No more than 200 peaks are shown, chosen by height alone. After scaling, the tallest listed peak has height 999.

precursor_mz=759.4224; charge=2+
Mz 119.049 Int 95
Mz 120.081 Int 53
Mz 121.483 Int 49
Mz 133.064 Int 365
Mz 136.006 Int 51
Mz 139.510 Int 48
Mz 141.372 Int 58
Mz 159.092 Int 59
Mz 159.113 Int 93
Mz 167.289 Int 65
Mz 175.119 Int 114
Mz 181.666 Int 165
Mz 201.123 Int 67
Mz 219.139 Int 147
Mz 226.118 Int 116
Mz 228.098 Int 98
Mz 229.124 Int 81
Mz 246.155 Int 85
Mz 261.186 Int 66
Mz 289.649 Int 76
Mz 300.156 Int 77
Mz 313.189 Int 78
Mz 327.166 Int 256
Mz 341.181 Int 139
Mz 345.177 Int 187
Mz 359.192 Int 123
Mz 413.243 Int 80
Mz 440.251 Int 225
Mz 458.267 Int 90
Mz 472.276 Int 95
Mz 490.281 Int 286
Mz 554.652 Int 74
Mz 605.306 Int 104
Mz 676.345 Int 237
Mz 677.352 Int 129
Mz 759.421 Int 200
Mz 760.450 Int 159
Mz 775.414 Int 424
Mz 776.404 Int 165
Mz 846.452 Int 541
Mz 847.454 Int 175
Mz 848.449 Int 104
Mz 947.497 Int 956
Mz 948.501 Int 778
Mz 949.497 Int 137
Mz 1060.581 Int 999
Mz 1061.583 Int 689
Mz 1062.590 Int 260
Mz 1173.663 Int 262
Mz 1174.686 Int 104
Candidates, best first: {"VSGTILTAVADLMAR": "99%"}
Chemical formula: C65H116N18O21S | Monoisotopic mass: 1516.8283 Da | Precursor error: +1.3 ppm | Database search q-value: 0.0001 | Source protein: Sulfite reductase [ferredoxin] (sir, P9WJ03) | Protein positions: 353-367 | Species: Mycobacterium tuberculosis | Residues whose order the peaks leave open: V1-T4, L12-M13
Fragment matches: 175.119 y1; 246.155 y2; 490.281 y4; 605.306 y5; 676.345 y6; 775.414 y7; 846.452 y8; 947.497 y9; 1060.581 y10; 1173.663 y11; 345.177 b4; 458.267 b5; 226.118 b3-18; 327.166 b4-18; 440.251 b5-18; 159.113 a2; 759.421 parent^2; 300.156 ADL internal; 359.192 SGTI internal; 677.352 y6+i; 847.454 y8+i; 948.501 y9+i; 949.497 y9+2i; 1061.583 y10+i; 1062.590 y10+2i

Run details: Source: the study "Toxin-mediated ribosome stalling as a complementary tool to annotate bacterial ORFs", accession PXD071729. Taxonomy: Mycobacterium tuberculosis H37Rv. Proteins were digested with trypsin. What were the spectra measured on? Orbitrap Eclipse.